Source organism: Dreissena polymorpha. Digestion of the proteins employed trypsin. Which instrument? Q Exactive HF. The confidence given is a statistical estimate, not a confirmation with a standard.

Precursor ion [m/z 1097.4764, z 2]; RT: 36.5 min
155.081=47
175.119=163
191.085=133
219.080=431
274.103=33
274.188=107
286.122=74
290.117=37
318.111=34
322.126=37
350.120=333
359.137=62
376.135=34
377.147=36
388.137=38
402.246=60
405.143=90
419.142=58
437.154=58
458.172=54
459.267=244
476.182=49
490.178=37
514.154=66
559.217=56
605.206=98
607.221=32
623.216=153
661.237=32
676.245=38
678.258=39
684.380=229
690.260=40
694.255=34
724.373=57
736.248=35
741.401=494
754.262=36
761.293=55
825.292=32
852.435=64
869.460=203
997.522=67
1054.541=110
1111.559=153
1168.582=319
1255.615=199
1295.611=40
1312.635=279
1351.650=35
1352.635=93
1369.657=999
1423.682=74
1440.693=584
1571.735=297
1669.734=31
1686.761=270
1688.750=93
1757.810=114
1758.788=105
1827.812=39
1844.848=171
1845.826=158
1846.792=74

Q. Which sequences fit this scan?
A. {"M(+15.99)AMSADMAGGSGGGQQGPQGQVR": "high, 90%", "MAM(+15.99)SADMAGGSGGGQQGPQGQVR": "very low, 5%"}
Same sequence; the site is what is uncertain.

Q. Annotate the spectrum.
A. 1369.657 [y15], 1440.693 [y16], 741.401 [y7], 219.080 [b2], 350.120 [b3], 1168.582 [y12], 1571.735 [y17], 1312.635 [y14], 1686.761 [y18], 459.267 [y4], 684.380 [y6], 869.460 [y8], 1255.615 [y13], 175.119 [y1], 623.216 [b6], 1111.559 [y11], 191.085 [a2], 1757.810 [y19], 1054.541 [y10], 274.188 [y2], 605.206 [b6-18], 1352.635 [y15-17], 405.143 [internal MSAD], 286.122 [b3-64], 997.522 [y9], 852.435 [y8-17], 402.246 [y3], 437.154 [b4], 419.142 [b4-18], 724.373 [y7-17], 559.217 [b6-64], 761.293 [b8-64], 155.081 [b2-64], 1295.611 [y14-17], 690.260 [b7-64], 1827.812 [y20-17], 490.178 [b5-18], 290.117 [internal AMS], 322.126 [a3], 754.262 [b7], 736.248 [b7-18], 1351.650 [y15-18], 318.111 [internal ADM], 274.103 [internal SAD], 825.292 [b8], 1669.734 [y18-17]